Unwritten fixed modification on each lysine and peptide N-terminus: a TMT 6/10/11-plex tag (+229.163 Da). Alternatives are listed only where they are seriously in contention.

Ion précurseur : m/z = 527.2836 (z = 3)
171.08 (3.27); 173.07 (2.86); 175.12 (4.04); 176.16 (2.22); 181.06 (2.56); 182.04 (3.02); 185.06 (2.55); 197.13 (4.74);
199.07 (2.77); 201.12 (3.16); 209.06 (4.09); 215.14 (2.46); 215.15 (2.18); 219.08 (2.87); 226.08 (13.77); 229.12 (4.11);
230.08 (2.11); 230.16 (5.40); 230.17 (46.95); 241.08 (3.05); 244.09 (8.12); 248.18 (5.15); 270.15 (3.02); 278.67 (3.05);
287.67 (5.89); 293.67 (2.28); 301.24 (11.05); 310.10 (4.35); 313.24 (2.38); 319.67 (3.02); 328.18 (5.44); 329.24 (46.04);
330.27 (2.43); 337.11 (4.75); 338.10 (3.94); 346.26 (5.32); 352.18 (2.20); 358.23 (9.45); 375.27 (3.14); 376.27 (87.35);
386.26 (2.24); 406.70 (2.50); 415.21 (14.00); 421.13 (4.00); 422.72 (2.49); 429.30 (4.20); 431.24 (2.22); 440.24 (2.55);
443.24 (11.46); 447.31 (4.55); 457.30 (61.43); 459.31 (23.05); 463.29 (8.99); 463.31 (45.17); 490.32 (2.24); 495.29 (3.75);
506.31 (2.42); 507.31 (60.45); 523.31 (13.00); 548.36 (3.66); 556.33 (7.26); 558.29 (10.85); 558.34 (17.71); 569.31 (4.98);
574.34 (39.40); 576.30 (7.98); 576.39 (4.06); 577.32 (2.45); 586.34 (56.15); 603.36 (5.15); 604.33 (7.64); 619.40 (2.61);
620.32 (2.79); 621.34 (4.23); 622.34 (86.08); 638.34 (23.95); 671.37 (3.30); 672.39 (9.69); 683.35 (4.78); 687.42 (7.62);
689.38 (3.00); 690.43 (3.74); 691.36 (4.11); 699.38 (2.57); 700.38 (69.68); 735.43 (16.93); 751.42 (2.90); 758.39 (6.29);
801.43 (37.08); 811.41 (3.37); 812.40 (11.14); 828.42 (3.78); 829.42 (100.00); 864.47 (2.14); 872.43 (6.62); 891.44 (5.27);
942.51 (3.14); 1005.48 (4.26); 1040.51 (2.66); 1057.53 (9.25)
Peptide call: VQENELDM(+15.99)K
Probability: 99%
Elemental formula: C61[13C]8H116N14[15N]2O23S | Calculated monoisotopic mass: 1578.8329 Da | Backbone bonds with an ion: 8 of 8 | Order not shown by the fragments: none
Fragment assignments:
- 829.42: b5
- 376.27: y1
- 700.38: b4
- 457.30: b2
- 586.34: b3
- 230.17: whole tag
- 329.24: b1
- 574.34: y3-CH4SO
- 801.43: a5
- 638.34: y3
- 459.31: y2-CH4SO
- 558.34: a3
- 226.08: internal-EN-H2O
- 523.31: y2
- 812.40: b5-NH3
- 301.24: a1
- 672.39: a4
- 1057.53: b7
- 244.09: internal-EN
- 687.42: y4-CH4SO
- 287.67: y3-CH4SO^2
- 569.31: b3-NH3
- 683.35: b4-NH3
- 429.30: a2
- 229.12: internal-LD
- 811.41: b5-H2O
- 201.12: internal-LD-CO
- 942.51: b6
- 319.67: y3^2
- 751.42: y4
- 620.32: y3-H2O
- 1040.51: b7-NH3

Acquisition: Organism: Drosophila melanogaster. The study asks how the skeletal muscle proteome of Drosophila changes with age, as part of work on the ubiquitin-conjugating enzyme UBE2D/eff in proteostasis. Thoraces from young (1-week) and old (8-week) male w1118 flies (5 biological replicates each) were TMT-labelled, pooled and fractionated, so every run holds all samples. Proteins were cut into peptides with trypsin. Spectra were recorded on Orbitrap Fusion using HCD fragmentation.